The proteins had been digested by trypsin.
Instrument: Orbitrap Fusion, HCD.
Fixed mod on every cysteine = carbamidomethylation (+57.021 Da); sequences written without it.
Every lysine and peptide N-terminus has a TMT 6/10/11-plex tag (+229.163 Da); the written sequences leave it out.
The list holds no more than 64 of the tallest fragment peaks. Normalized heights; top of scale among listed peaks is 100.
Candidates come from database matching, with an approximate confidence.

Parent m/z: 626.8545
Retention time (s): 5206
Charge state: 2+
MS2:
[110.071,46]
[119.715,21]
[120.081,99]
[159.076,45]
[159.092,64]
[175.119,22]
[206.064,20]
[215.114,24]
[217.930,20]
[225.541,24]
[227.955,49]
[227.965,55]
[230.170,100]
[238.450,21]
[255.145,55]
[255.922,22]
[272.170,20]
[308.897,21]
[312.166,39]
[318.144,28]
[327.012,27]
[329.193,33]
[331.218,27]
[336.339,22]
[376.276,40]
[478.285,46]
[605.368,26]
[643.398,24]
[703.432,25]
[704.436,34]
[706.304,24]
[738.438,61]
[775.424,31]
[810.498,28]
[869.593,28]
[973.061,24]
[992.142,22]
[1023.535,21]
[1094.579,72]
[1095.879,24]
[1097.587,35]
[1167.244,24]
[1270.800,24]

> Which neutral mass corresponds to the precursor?
Mass (neutral) 1251.694 Da, computed as (m/z − 1.00728) × 2.

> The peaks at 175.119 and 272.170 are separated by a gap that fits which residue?
A difference of 97.051 is observed; it matches proline (P), residue mass 97.053.

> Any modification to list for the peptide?
Modifications to report: none.

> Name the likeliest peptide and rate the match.
TFFLWGPR
Match probability: 0.99
Close rivals: none close

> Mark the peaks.
230.170 (tag ion), 120.081 (imm. F), 159.092 (imm. W), 738.438 (b4), 255.145 (y2-NH3), 478.285 (b2), 312.166 (y3-NH3), 329.193 (y3), 775.424 (y6), 331.218 (b1), 175.119 (y1), 272.170 (y2)